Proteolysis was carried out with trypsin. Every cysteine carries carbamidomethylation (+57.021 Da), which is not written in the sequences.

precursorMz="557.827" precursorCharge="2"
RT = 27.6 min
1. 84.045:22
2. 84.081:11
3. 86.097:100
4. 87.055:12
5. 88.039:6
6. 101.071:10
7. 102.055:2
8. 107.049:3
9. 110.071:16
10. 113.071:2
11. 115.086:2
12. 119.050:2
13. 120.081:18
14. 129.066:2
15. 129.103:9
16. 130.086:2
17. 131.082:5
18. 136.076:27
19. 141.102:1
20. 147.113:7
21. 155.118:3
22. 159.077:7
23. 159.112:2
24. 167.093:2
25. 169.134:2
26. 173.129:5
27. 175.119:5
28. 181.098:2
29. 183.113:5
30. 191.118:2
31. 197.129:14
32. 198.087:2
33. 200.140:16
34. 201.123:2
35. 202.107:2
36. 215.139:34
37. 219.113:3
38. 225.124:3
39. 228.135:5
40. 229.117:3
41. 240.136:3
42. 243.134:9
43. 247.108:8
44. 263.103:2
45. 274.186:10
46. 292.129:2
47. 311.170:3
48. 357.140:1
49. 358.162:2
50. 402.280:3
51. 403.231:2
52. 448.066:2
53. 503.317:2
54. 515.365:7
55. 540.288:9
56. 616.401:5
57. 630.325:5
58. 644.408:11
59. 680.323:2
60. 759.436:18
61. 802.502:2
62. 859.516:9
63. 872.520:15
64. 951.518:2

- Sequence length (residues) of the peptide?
  9 residues.

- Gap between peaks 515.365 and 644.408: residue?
  The interval measures 129.043 and matches glutamate (E), residue mass 129.043.

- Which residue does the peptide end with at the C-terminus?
  Lysine, symbol K.

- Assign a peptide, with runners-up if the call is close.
  #1 EILDEIVRK	0.99

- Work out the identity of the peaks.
  84.045 → Imm-E-H2O
84.081 → Imm-K-NH3
86.097 → Imm-L/I
88.039 → Imm-D
102.055 → a1
129.103 → y1-H2O
130.086 → y1-NH3
147.113 → y1
201.123 → int LD-CO
215.139 → a2
225.124 → b2-H2O
229.117 → int LD
243.134 → b2
358.162 → int LDE
402.280 → y3
515.365 → y4
644.408 → y5
759.436 → y6
872.520 → y7
951.518 → b8-NH3